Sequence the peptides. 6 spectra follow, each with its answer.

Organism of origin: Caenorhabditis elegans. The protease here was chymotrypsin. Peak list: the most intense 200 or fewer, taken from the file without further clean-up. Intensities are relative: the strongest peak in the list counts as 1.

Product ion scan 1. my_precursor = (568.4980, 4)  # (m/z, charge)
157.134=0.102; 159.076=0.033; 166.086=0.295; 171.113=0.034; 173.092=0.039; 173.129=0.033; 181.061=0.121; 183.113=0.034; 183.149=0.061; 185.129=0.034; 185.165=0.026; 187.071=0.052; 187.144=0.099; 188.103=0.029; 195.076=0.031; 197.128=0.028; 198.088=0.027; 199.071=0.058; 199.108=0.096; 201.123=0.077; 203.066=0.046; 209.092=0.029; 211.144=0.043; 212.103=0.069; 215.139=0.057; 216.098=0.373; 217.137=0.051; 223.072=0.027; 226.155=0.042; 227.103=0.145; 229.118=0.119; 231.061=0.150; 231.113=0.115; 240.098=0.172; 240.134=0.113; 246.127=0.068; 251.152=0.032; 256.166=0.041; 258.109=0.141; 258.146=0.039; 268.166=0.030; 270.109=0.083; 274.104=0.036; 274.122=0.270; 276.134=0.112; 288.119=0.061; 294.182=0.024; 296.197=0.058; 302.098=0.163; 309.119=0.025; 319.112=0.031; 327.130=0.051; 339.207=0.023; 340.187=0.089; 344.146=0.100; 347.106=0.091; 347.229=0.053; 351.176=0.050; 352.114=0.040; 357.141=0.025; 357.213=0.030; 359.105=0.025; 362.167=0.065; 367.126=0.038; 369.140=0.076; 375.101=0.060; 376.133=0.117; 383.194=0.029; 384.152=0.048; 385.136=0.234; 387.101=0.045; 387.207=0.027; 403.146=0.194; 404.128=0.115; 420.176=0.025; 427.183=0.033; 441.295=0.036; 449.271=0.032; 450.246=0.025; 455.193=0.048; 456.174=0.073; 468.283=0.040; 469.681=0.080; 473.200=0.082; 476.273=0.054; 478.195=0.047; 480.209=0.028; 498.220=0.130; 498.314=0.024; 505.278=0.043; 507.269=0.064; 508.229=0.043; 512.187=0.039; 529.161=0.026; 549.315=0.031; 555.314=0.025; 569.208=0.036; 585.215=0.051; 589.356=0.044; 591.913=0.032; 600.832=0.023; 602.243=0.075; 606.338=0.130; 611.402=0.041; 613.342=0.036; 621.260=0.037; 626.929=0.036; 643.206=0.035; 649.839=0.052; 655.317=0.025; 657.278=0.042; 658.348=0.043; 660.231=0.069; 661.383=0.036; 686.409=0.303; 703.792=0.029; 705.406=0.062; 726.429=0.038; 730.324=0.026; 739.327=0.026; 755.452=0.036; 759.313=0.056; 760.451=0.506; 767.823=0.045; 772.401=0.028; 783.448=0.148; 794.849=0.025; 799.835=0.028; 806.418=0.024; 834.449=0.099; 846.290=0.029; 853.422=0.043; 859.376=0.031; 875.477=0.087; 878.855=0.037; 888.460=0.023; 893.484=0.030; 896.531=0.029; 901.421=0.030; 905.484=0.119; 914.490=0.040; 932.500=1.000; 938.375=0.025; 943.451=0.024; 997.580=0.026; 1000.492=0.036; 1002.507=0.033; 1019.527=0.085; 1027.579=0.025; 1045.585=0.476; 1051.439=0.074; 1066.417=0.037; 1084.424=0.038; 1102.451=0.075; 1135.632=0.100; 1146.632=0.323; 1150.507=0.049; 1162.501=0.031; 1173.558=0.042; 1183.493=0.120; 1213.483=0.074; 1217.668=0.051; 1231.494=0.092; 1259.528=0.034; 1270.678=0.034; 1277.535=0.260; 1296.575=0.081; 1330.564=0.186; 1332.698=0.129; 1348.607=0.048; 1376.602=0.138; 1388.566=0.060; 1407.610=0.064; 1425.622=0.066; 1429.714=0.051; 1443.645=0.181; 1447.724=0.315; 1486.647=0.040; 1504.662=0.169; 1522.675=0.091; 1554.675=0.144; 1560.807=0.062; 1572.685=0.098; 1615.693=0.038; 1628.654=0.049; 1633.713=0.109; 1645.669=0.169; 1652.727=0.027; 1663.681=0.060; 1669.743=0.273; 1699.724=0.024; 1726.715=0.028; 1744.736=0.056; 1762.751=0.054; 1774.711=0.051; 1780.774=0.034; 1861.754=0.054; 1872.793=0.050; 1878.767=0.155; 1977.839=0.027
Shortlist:
#1 SQEQEPEIVEKQADNDVQF + a calcium ion in place of two protons (+37.947 Da) (site open), 90%
Source protein: Synaptonemal complex protein 4 (syp-4, Q9N5K3)
Fragment ions: 216.098 b2; 166.086 y1; 1669.743 y14; 1330.564 y11; 1443.645 y12; 1878.767 b16; 1554.675 y13-H2O; 276.134 y2-H2O; 1572.685 y13; 1231.494 y10; 340.187 int PEI; 473.200 b4; 1102.451 y9; 602.243 b5; 1213.483 y10-H2O; 456.174 b4-NH3; 660.231 y5; 1425.622 y12-H2O; 199.071 b2-NH3; 1861.754 b16-NH3; 327.130 b3-H2O; 585.215 b5-NH3; 455.193 b4-H2O; 643.206 y5-NH3; 1780.774 y15-H2O; 357.213 int VEK; 846.290 y7; 188.103 a2; 1652.727 y14-NH3; 1977.839 b17; 198.088 b2-H2O; 529.161 y4-NH3

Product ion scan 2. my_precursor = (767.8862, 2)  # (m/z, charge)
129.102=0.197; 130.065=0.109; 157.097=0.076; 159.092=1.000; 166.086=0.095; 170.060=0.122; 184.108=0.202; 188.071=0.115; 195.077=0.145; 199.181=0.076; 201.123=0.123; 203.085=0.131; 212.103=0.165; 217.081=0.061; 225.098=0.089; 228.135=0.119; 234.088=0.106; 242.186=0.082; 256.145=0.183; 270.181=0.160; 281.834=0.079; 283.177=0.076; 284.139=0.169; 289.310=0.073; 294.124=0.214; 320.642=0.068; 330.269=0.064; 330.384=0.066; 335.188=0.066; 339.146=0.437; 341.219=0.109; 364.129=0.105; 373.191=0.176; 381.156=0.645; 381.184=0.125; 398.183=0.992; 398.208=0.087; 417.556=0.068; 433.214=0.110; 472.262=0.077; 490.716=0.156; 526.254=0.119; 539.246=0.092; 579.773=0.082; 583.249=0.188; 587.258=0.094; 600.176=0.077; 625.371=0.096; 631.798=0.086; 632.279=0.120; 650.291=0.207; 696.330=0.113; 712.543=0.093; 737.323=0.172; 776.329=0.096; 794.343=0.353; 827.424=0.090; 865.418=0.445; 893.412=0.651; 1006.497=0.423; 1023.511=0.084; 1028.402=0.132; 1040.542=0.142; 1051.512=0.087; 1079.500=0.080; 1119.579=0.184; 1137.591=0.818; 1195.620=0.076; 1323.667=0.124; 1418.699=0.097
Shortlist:
#1 NPWPNVDSHSGVLL, 90%
Monoisotopic mass: 1533.7576 Da
Bonds covered: 5 of 13
Source protein: Probable citrate synthase, mitochondrial (cts-1, P34575)
Fragment ions: 159.092 W immonium; 398.183 b3; 1137.591 y11; 381.156 b3-NH3; 650.291 int PNVDSH; 184.108 a2; 1119.579 y11-H2O; 212.103 b2; 270.181 int GVL; 195.077 b2-NH3; 1040.542 y10; 1323.667 y12; 625.371 y6; 587.258 b11-H2O++; 827.424 y8; 1023.511 y10-NH3

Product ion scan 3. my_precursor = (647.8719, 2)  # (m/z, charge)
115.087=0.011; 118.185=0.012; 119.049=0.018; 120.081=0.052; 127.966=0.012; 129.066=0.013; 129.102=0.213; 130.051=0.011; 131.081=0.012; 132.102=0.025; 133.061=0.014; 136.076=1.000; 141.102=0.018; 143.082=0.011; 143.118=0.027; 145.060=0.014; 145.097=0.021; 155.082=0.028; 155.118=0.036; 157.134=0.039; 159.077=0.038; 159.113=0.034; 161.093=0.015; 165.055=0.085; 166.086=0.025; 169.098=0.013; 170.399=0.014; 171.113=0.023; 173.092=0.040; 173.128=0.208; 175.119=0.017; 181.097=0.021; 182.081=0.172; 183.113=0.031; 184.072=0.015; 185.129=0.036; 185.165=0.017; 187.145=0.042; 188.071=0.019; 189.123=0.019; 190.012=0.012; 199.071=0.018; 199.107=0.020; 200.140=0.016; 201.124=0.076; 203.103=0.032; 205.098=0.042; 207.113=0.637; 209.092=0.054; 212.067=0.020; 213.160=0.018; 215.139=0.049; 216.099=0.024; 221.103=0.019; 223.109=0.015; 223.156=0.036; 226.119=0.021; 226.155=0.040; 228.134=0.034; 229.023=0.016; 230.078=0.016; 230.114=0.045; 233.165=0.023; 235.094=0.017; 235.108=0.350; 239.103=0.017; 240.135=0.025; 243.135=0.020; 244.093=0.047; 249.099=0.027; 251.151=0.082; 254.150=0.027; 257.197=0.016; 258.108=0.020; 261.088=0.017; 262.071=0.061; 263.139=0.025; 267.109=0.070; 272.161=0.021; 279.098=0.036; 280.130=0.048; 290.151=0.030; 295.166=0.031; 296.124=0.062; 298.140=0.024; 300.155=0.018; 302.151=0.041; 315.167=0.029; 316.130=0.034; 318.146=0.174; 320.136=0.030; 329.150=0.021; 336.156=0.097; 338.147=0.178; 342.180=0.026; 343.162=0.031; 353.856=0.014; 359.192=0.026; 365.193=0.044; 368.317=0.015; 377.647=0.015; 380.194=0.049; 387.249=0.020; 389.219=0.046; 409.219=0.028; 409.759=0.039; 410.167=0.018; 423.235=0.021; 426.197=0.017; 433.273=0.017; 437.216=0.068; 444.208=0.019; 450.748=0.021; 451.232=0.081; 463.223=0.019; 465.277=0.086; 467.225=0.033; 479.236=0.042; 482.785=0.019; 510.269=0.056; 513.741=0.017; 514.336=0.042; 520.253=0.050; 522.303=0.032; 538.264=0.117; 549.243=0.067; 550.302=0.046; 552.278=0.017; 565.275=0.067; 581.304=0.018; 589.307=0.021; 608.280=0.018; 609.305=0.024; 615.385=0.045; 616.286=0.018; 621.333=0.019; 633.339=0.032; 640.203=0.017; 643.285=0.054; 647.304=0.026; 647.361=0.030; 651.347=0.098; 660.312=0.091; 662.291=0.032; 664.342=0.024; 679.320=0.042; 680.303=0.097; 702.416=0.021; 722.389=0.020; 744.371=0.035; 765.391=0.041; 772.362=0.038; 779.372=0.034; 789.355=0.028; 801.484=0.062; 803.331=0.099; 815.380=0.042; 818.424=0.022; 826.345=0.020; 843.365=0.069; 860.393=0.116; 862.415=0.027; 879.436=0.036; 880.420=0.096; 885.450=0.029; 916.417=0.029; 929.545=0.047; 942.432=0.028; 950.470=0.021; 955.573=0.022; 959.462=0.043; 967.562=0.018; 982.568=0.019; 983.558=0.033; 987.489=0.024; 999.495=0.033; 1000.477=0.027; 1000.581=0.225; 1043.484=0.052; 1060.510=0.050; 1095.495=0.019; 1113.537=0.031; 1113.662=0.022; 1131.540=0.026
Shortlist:
#1 KKGSITSVQAIY, 95%
Monoisotopic mass: 1293.7293 Da
Bonds covered: 8 of 11
Source protein: ATP synthase subunit beta, mitochondrial (atp-2, P46561)
Fragment ions: 136.076 Y immonium; 1000.581 b10; 182.081 y1; 465.277 b9++; 801.484 b8; 929.545 b9; 615.385 b6; 514.336 b5; 983.558 b10-NH3; 295.166 y2; 315.167 int SVQ; 359.192 int GSIT; 1113.662 b11; 702.416 b7; 982.568 b10-H2O; 257.197 b2

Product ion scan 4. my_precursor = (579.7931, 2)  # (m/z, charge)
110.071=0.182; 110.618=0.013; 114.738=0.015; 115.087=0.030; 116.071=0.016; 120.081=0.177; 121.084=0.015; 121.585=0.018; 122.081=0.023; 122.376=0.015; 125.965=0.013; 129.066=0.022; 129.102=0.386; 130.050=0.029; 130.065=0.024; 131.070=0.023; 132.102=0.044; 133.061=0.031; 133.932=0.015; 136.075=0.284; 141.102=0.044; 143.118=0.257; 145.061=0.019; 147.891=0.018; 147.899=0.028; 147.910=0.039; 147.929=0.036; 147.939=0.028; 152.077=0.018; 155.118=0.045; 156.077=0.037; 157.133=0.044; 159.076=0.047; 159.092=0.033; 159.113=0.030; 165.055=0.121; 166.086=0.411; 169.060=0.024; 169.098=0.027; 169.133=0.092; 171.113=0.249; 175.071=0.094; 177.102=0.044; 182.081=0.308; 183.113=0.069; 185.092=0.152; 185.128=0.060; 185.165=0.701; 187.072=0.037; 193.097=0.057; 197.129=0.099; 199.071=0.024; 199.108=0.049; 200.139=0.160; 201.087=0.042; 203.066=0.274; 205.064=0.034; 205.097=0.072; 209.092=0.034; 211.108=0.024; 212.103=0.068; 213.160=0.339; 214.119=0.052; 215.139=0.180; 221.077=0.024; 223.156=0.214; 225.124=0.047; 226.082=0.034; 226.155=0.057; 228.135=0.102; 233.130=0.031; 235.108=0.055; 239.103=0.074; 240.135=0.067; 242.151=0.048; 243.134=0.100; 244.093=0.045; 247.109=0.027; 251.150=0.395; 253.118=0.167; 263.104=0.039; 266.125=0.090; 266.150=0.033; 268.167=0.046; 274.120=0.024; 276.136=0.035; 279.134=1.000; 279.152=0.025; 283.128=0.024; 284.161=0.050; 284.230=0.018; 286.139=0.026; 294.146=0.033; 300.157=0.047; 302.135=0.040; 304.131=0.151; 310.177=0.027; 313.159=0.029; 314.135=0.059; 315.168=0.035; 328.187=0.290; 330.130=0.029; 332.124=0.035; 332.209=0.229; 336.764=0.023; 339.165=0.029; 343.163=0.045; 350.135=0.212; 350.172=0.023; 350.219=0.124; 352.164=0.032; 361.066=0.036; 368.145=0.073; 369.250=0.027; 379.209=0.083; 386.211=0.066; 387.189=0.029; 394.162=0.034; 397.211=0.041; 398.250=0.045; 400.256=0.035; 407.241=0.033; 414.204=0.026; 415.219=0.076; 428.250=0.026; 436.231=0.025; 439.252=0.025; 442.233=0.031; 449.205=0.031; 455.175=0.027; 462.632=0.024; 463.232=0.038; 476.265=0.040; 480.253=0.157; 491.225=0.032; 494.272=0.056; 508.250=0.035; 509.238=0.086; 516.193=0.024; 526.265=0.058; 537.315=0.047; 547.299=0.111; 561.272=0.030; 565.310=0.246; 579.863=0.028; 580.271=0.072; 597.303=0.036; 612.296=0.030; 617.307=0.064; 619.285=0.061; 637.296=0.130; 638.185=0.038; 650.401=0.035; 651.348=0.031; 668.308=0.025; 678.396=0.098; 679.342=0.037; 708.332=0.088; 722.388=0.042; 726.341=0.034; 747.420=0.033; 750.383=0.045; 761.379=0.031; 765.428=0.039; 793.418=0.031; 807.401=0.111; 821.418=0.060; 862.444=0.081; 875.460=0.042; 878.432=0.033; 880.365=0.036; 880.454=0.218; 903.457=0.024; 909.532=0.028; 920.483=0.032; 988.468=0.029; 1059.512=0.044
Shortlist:
#1 HLVGSALSDPY, 99%
Monoisotopic mass: 1157.5717 Da
Bonds covered: 9 of 10
Source protein: Probable citrate synthase, mitochondrial (cts-1, P34575)
Fragment ions: 279.134 y2; 251.150 b2; 182.081 y1; 136.075 Y immonium; 565.310 b6; 332.209 b3-H2O; 880.454 b9; 223.156 a2; 110.071 H immonium; 480.253 b10-H2O++; 350.219 b3; 547.299 b6-H2O; 678.396 b7; 862.444 b9-H2O; 494.272 b5; 537.315 a6; 476.265 b5-H2O; 765.428 b8; 650.401 a7; 315.168 int VGSA; 394.162 y3; 407.241 b4; 747.420 b8-H2O; 387.189 int ALSD

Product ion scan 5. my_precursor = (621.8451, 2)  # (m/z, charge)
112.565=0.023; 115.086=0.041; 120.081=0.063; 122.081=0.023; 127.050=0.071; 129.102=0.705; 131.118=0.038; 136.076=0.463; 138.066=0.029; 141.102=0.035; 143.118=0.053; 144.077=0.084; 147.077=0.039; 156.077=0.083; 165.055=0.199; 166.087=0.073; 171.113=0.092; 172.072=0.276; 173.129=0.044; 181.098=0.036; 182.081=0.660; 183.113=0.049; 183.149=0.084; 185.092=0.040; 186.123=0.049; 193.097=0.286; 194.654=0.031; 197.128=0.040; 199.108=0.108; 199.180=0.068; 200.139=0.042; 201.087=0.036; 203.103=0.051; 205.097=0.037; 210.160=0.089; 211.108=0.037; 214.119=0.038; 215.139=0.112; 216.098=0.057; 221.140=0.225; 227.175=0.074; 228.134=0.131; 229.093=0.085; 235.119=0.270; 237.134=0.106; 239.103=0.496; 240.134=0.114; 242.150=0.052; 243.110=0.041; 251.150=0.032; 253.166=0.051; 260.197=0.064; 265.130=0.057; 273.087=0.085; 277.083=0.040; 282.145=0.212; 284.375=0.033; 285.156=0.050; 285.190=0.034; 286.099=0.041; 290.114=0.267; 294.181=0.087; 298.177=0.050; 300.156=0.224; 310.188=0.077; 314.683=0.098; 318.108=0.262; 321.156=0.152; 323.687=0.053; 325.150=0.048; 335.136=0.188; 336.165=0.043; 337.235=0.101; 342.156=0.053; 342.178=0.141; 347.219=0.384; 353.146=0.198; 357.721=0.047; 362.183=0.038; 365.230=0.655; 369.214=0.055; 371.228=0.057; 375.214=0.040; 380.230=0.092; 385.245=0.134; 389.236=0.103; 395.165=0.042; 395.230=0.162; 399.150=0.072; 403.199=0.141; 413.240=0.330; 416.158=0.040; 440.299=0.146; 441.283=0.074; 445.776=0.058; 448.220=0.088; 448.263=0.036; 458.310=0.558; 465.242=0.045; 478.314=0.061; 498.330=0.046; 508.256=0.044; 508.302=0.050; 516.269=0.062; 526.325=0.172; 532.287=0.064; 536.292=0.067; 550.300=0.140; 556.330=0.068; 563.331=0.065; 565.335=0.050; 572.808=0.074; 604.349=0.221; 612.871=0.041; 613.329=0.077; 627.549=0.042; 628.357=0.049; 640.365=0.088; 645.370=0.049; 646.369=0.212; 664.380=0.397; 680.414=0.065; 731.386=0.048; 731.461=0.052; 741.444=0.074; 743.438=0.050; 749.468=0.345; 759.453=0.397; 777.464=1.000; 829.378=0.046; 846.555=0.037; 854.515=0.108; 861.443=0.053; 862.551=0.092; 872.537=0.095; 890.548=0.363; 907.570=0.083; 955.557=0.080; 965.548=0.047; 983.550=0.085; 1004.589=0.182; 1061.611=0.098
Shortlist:
#1 KVHPTTIINGY, 99%
Monoisotopic mass: 1241.6768 Da
Bonds covered: 7 of 10
Source protein: T-complex protein 1 subunit alpha (cct-1, P41988)
Fragment ions: 777.464 b7; 182.081 y1; 365.230 b3; 239.103 y2; 136.076 Y immonium; 664.380 b6; 759.453 b7-H2O; 347.219 b3-H2O; 890.548 b8; 749.468 a7; 413.240 int PTTI; 300.156 int PTT; 282.145 int PTT-H2O; 646.369 b6-H2O; 353.146 y3; 335.136 y3-H2O; 1004.589 b9; 526.325 int PTTII; 389.236 b7++; 337.235 a3; 1061.611 b10; 872.537 b8-H2O; 862.551 a8; 380.230 b7-H2O++; 210.160 b2-H2O; 448.220 y4-H2O; 640.365 int PTTIIN; 613.329 precursor-NH3++; 563.331 b5; 445.776 b8++; 323.687 b6-H2O++; 861.443 y8-NH3; 285.156 int ING; 336.165 int HPT

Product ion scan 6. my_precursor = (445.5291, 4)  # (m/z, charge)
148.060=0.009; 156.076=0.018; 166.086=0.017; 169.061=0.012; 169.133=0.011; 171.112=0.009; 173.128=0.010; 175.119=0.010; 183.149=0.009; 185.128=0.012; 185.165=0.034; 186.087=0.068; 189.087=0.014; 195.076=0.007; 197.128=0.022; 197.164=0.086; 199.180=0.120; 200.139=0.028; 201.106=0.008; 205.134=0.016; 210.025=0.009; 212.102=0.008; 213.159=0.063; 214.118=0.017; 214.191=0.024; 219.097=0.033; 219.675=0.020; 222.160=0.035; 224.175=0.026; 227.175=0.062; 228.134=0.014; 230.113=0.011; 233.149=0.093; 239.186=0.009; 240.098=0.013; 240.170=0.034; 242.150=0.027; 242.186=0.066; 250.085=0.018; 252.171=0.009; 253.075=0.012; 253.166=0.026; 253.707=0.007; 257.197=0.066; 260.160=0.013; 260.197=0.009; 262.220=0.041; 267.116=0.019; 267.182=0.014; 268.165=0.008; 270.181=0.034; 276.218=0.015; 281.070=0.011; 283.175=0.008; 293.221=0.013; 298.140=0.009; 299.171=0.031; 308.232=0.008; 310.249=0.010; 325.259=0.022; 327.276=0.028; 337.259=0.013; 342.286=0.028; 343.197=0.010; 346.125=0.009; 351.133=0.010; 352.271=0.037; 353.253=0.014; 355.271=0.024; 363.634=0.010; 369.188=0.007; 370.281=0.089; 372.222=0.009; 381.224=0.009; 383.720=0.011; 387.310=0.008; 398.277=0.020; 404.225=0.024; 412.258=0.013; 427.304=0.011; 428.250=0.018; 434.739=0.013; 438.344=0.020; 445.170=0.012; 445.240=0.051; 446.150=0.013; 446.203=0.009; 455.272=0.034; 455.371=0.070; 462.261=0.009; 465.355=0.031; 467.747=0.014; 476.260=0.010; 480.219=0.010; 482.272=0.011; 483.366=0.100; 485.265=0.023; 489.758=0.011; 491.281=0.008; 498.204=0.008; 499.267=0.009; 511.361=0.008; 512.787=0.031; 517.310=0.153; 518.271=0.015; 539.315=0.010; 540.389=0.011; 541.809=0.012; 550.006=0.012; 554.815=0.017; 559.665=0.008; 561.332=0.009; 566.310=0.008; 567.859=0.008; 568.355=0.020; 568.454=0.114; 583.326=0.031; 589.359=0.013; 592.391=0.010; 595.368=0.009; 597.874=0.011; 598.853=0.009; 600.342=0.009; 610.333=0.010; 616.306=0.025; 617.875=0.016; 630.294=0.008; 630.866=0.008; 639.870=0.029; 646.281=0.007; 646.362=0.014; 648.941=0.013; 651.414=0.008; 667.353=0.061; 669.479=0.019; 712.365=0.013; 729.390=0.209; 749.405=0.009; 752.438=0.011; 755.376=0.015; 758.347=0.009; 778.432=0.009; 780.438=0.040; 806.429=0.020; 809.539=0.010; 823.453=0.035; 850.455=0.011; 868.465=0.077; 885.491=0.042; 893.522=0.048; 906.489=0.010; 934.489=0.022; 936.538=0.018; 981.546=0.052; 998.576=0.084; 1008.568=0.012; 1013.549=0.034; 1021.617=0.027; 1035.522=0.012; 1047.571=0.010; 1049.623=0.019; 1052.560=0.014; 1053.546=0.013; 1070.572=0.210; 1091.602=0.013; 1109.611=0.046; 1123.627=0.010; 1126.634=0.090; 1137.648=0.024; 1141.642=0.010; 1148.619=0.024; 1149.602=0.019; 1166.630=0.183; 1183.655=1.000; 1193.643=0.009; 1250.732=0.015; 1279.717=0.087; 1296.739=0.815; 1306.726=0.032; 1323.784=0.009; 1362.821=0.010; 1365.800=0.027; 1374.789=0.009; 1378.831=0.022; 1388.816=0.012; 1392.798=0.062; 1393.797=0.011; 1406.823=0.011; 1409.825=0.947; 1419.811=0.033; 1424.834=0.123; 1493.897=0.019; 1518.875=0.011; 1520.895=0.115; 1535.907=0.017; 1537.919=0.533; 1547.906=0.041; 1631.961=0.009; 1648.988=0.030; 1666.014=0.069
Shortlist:
#1 IKKIIGQIRPDRQTL, 99%
Monoisotopic mass: 1778.0890 Da
Bonds covered: 12 of 14
Source protein: RNA helicase (ddx-17, Q9XUW5)
Fragment ions: 1183.655 y10; 1409.825 y12; 1296.739 y11; 1537.919 y13; 729.390 y6; 1166.630 y10-NH3; 517.310 y4; 199.180 int II-CO; 1520.895 y13-NH3; 483.366 b4; 233.149 y2; 1126.634 y9; 370.281 b3; 1279.717 y11-NH3; 998.576 y8; 868.465 y7-NH3; 455.371 a4; 1666.014 y14; 186.087 int GQ; 242.186 b2; 257.197 int KK; 227.175 int II; 1392.798 y12-NH3; 981.546 y8-NH3; 1109.611 y9-NH3; 885.491 y7; 352.271 b3-H2O; 455.272 int GQIR; 465.355 b4-H2O; 299.171 int IGQ; 583.326 y10-H2O++; 1648.988 y14-NH3; 639.870 y11-H2O++; 342.286 a3; 242.150 int QI; 224.175 b2-H2O; 355.271 int KII; 214.191 a2; 554.815 y9-H2O++; 353.253 b3-NH3; 712.365 y6-NH3; 434.739 y7-NH3++; 412.258 int IIGQ; 550.006 b14+++; 482.272 int IRPD; 1393.797 y12-NH3 M+1; 230.113 int QT; 343.197 y3-H2O; 171.112 int IG; 491.281 y8-NH3++; 212.102 int QT-H2O; 369.188 int RPD